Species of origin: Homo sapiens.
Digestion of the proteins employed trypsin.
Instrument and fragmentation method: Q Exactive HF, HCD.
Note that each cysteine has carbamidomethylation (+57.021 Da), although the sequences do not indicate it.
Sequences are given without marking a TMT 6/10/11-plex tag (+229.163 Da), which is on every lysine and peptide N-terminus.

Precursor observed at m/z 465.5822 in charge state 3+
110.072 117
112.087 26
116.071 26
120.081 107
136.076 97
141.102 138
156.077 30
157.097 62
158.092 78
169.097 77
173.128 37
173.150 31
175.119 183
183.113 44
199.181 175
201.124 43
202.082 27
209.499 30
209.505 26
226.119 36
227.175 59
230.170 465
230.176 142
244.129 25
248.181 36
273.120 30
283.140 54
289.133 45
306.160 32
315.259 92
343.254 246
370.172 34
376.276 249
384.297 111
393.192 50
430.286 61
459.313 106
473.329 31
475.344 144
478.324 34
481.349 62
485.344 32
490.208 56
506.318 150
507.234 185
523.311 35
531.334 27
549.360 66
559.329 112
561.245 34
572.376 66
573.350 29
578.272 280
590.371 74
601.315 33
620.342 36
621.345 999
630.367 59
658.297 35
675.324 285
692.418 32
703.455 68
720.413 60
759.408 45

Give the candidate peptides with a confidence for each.
* LYDVPANSMR (confidence 0.99)

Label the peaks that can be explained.
112.087 (Imm-R-NH3); 136.076 (Imm-Y); 141.102 (internal PA-CO); 158.092 (y1-NH3); 169.097 (internal PA); 175.119 (y1); 202.082 (internal NS); 230.170 (whole tag); 273.120 (internal ANS); 283.140 (internal PAN); 289.133 (y2-NH3); 306.160 (y2); 315.259 (a1); 343.254 (b1); 370.172 (internal PANS); 393.192 (y3); 478.324 (a2); 490.208 (y4-NH3); 506.318 (b2); 507.234 (y4); 561.245 (y5-NH3); 578.272 (y5); 621.345 (b3); 658.297 (y6-NH3); 675.324 (y6); 692.418 (a4); 720.413 (b4)

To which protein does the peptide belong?
Mitotic checkpoint protein BUB3 (BUB3, O43684), residues 41 to 50.

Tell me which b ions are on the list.
b1, b2, b3 and b4.

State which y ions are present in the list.
y1, y2, y3, y4, y5 and y6.